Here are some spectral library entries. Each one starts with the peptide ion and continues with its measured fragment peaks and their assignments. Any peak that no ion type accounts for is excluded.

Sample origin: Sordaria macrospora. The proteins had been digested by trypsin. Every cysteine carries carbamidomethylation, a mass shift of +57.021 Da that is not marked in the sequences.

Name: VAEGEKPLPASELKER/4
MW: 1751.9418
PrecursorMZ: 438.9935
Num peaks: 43
141.102 5 int(PA-CO)
143.118 23 a_2
169.097 4 int(PA)
171.113 15 b_2
173.092 12 int(AE-CO)
175.119 8 y_1
183.149 13 int(PL-CO)
187.072 3 int(EG)
201.087 12 int(AE)
211.144 7 int(PL)
217.082 1 int(SE)
258.109 2 int(AEG)
297.156 1 int(GEK-H2O)
304.163 7 y_2
315.166 2 int(GEK)
328.689 2 y_5-H2O^2
339.237 3 int(KPL)
381.212 6 y_6^2
385.173 1 int(PASE)
387.151 2 int(AEGE)
416.727 3 y_7^2
432.256 17 y_3
485.270 3 y_13^3
521.797 2 y_9^2
528.289 4 y_14^3
545.339 26 y_4
551.965 13 y_15^3
570.325 7 y_10^2
626.351 3 int(PASELK)
674.385 11 y_5
743.407 2 y_6-H2O
744.394 1 y_6-NH3
761.415 40 y_6
791.919 1 y_14^2
814.444 2 y_7-H2O
832.452 26 y_7
911.490 7 y_8-H2O
929.505 100 y_8
1042.588 1 y_9
1139.639 18 y_10
1267.735 7 y_11
1453.800 14 y_13
1564.836 19 y_14-H2O
Confidence in the match: confident, 99%